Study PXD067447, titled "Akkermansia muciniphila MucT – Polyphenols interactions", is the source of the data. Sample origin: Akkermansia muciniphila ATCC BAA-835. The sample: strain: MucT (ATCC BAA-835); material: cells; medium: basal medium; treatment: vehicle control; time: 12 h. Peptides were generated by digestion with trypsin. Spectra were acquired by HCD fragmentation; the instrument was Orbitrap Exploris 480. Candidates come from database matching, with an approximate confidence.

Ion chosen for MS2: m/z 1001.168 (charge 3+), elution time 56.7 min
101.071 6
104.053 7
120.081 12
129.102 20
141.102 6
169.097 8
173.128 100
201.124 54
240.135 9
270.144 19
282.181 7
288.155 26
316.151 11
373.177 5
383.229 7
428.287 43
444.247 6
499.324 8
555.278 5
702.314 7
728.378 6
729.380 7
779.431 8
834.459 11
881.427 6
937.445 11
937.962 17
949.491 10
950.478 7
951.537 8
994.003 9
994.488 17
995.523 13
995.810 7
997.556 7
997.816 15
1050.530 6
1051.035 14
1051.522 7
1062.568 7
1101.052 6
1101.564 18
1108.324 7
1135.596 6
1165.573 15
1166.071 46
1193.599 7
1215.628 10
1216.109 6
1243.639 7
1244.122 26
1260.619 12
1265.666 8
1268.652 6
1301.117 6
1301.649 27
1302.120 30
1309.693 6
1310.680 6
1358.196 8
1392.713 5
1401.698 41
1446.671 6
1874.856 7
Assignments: y4 at 428.287, y5 at 499.324, y8 at 834.459, y9 at 949.491, y10 at 1062.568, y11 at 1193.599, y17 2+ at 937.445, y19 2+ at 1050.530, y20 2+ at 1101.052, y21 2+ at 1165.573, y24 2+ at 1301.117, b2 at 201.124, b3 at 288.155, y1-H2O at 129.102, b3-H2O at 270.144, b4-H2O at 383.229, b6-H2O at 555.278, a2 at 173.128, int. AP-CO at 141.102, int. AP at 169.097, int. APA at 240.135, int. PAL at 282.181, int. SLD at 316.151, imm(M) at 104.053, imm(F) at 120.081, y19 2+ M+1 at 1051.035
Candidate sequences:
1. TVSLDGVETLILDEADHMLDMGFAPALK - 99%
Modified residues: none
Molecular formula: C132H213N31O44S2
Theoretical neutral mass: 3000.4824 Da
Bond coverage: 13 of 27
Source protein: DEAD-box ATP-dependent RNA helicase RhpA (Amuc_0015, B2UL73)
Location: 146-173
Order taken from the database: T1-V2, D5-V7, L12-H17, M21-F23, P25-K28